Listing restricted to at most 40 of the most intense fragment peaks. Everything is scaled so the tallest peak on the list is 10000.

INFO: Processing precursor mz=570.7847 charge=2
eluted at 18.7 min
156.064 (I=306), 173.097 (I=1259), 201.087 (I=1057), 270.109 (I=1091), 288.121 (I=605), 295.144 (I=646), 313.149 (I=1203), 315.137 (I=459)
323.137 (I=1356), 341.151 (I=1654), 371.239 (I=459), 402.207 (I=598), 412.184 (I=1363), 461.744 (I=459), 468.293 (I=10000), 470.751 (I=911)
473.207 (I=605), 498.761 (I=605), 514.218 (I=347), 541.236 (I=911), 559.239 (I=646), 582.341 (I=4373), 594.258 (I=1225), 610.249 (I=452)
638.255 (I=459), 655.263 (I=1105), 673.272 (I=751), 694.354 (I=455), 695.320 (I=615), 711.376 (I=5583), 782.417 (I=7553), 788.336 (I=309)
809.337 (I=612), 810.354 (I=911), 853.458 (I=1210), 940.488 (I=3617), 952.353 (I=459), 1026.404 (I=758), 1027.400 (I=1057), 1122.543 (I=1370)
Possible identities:
#1 EASAAENPPVR 99%
PTMs: none; Elemental formula: C47H77N15O18; Calculated mass: 1139.5571 Da; Error: -2.0 ppm; Cleavages seen: 7 of 10; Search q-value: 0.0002; Protein match: Laminin subunit alpha-1 (Lama1, P19137); Residues: 2226-2236; Taxon: Mus musculus; Residues whose order the peaks leave open: E1-A2, P9-R11
Peak labels:
201.087 b2
270.109 b3-H2O
288.121 b3
341.151 b4-H2O
371.239 y3
412.184 b5-H2O
461.744 y9-H2O++
468.293 y4
470.751 y9++
541.236 b6-H2O
559.239 b6
582.341 y5
655.263 b7-H2O
673.272 b7
694.354 y6-NH3
711.376 y6
782.417 y7
853.458 y8
940.488 y9

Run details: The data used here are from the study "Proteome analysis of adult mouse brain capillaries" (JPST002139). Organism of origin: Mus musculus. Recorded for this sample: time: adult. enzyme=trypsin. Instrument for these spectra: TripleTOF 5600.